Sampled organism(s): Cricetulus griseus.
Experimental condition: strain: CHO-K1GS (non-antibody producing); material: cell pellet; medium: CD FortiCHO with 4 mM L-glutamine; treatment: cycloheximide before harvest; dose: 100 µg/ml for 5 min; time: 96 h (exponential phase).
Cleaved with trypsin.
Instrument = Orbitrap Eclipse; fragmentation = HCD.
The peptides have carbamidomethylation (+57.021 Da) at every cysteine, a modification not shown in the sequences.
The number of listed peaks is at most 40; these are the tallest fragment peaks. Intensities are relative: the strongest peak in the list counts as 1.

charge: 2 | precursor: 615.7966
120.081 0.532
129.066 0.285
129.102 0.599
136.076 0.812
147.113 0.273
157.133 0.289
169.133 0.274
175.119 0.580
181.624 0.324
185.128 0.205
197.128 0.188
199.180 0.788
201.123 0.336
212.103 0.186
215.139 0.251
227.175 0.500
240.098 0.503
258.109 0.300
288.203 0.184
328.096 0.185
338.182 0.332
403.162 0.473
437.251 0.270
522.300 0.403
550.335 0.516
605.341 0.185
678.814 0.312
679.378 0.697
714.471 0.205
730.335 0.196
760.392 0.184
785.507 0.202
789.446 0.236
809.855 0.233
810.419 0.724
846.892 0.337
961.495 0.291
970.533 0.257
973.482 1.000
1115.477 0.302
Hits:
- EQYMELVYR (firm, 99%)
PTMs: none
Precursor error: +2.9 ppm
Share of listed intensity explained: 42%
Bond coverage: 7 of 8
Observed mass: 1229.579 Da
Order taken from the database: E1-Q2
Peak labels:
120.081 0.532 (unknown)
129.066 0.285 (unknown)
129.102 0.599 (unknown)
136.076 0.812 (Imm-Y)
147.113 0.273 (unknown)
157.133 0.289 (unknown)
169.133 0.274 (unknown)
175.119 0.580 (y1)
181.624 0.324 (unknown)
185.128 0.205 (unknown)
197.128 0.188 (unknown)
199.180 0.788 (unknown)
201.123 0.336 (unknown)
212.103 0.186 (unknown)
215.139 0.251 (unknown)
227.175 0.500 (unknown)
240.098 0.503 (b2-H2O)
258.109 0.300 (b2)
288.203 0.184 (unknown)
328.096 0.185 (unknown)
338.182 0.332 (y2)
403.162 0.473 (b3-H2O)
437.251 0.270 (y3)
522.300 0.403 (unknown)
550.335 0.516 (y4)
605.341 0.185 (unknown)
678.814 0.312 (unknown)
679.378 0.697 (y5)
714.471 0.205 (unknown)
730.335 0.196 (unknown)
760.392 0.184 (unknown)
785.507 0.202 (unknown)
789.446 0.236 (unknown)
809.855 0.233 (unknown)
810.419 0.724 (y6)
846.892 0.337 (unknown)
961.495 0.291 (unknown)
970.533 0.257 (unknown)
973.482 1.000 (y7)
1115.477 0.302 (unknown)